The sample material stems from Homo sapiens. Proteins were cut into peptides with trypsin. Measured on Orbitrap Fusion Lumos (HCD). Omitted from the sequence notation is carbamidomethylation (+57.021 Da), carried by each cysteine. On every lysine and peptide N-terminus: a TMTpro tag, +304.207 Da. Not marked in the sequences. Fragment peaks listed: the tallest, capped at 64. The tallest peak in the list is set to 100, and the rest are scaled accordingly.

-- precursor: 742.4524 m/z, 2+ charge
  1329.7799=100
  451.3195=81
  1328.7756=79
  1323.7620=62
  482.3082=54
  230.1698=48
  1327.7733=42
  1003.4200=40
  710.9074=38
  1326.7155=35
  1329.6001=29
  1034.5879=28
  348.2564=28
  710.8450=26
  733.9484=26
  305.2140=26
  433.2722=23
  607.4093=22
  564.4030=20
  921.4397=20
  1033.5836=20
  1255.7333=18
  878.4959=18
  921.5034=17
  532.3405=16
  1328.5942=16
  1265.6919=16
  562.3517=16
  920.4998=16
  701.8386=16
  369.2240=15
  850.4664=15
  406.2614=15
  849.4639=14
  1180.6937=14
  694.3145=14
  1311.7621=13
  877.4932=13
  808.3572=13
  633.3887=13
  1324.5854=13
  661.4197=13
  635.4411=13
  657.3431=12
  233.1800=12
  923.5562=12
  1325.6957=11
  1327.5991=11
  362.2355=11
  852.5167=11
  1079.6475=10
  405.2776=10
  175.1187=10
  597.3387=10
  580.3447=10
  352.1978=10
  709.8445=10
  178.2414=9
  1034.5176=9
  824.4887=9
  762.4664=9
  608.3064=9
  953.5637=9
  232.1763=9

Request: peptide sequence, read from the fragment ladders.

Taking the precursor at m/z 742.4524 with its charge of 2+, we get a neutral mass of 1482.890 Da.

Starting from water plus a proton (19.018), the y series reads from the C-terminus:
y1 451.3195: +432.3017 = K(+304.21)
y2 564.4030: +113.0835 = L/I
y3 635.4411: +71.0381 = A
The whole peptide (MH+) lies 848.46 above the last y ion, matching a stretch that the mass alone does not identify

Take a proton (1.007) as the start and read the b series from the N-terminus:
b1 362.2355: +361.2282 = G with the terminal +304.21
b2 433.2722: +71.0367 = A
b3 532.3405: +99.0683 = V
b4 633.3887: +101.0482 = T
b6 849.4639: +216.0752 = possibly D + T, or E + S (order not shown)
b7 920.4998: +71.0359 = A
b8 1033.5836: +113.0838 = L/I
Delta (MH+ - H2O - last b): 432.30 = K(+304.21)

Putting the steps together: GAVT{216.0752}ALK. This is not a full sequence. Read L as L or I.

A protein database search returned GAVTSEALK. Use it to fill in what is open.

The gap of 216.0752 is SE, calculated 216.075.
Whole peptide: calculated 1482.890 Da, measured 1482.890.

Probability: 99%
Peaks accounted for:
451.32 → y(1)
305.21 → whole tag
433.27 → b(2)
564.40 → y(2)
1033.58 → b(8)
921.50 → b(7) 13C
532.34 → b(3)
920.50 → b(7)
850.47 → b(6) 13C
849.46 → b(6)
633.39 → b(4)
635.44 → y(3)
362.24 → b(1)
405.28 → a(2)